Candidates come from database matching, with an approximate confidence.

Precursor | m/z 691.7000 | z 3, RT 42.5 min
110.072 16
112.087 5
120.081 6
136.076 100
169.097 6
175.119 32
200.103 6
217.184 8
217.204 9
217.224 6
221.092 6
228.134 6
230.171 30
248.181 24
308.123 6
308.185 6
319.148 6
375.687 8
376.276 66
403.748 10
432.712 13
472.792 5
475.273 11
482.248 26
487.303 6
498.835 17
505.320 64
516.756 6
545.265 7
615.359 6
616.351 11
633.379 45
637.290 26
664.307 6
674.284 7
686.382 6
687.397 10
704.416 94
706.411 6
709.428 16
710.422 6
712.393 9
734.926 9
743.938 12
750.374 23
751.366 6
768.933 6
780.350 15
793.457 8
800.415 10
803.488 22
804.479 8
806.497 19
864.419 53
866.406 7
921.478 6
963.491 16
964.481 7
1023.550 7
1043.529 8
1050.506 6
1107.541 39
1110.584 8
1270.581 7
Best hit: [+229.1629]-M[+15.9949]EMINVSGYVAQEK[+229.1629]
Estimated confidence: weak
Close rivals: [+229.1629]-MEM[+15.9949]INVSGYVAQEK[+229.1629] - very weak
Protein: Lon protease homolog, mitochondrial (Lonp1, Q924S5)
Residues: 643-656
Measured neutral mass: 2072.078 Da
Interpreted peaks (best match):
136.076 → immonium Y
200.103 → AQ internal
221.092 → GY internal
228.134 → IN internal
230.171 → whole tag
308.123 → SGY internal
308.185 → y3-H2O++
376.276 → y1
487.303 → y2-H2O
505.320 → y2
616.351 → y3-NH3
633.379 → y3
637.290 → b3
687.397 → y4-NH3
704.416 → y4
750.374 → b4
800.415 → b5-CH4SO
803.488 → y5
864.419 → b5
963.491 → b6
1050.506 → b7
1107.541 → b8

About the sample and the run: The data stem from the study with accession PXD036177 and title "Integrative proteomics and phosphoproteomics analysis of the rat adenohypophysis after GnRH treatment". Sample from Rattus norvegicus. Experimental condition: material: adenohypophysis; multiplexed conditions: negative control and GnRH (gonadorelin) treated. Digestion enzyme: trypsin. Fragmentation: HCD; instrument: Q Exactive HF.